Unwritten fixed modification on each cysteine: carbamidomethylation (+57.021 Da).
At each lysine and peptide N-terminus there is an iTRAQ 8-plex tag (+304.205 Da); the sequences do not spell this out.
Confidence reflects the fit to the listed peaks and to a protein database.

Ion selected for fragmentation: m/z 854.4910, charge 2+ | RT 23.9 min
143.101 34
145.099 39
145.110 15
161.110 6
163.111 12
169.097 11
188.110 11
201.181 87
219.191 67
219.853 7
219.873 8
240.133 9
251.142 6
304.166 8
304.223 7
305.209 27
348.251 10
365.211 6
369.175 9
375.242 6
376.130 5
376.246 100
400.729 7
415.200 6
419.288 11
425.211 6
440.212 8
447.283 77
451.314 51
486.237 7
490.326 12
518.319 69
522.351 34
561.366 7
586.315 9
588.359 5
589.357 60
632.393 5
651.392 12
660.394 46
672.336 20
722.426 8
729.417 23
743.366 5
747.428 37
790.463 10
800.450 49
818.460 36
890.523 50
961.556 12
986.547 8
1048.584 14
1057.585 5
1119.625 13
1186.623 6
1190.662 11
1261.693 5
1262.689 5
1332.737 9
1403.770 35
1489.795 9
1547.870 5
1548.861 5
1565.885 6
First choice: AAAAPAATQQ(deam)AK
ID confidence: low, 50%
Also possible: AAAPAAATQQ(deam)AK, very low, 25%
The peaks leave doubt about the order of one residue pair.
Fragment ions under the best match: 240.133 = int(AAP); 305.209 = intact tag; 348.251 = a1; 376.246 = b1; 419.288 = a2; 447.283 = b2; 451.314 = y1; 490.326 = a3; 518.319 = b3; 522.351 = y2; 561.366 = a4; 589.357 = b4; 651.392 = y3; 1057.585 = b9; 1119.625 = y8; 1186.623 = b10; 1190.662 = y9; 1261.693 = y10; 1262.689 = y10 13C; 1332.737 = y11

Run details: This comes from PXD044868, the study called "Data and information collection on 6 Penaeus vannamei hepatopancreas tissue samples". The origin of the sample is Penaeus vannamei. Proteins were subjected to digestion with trypsin. Instrument = Q Exactive HF.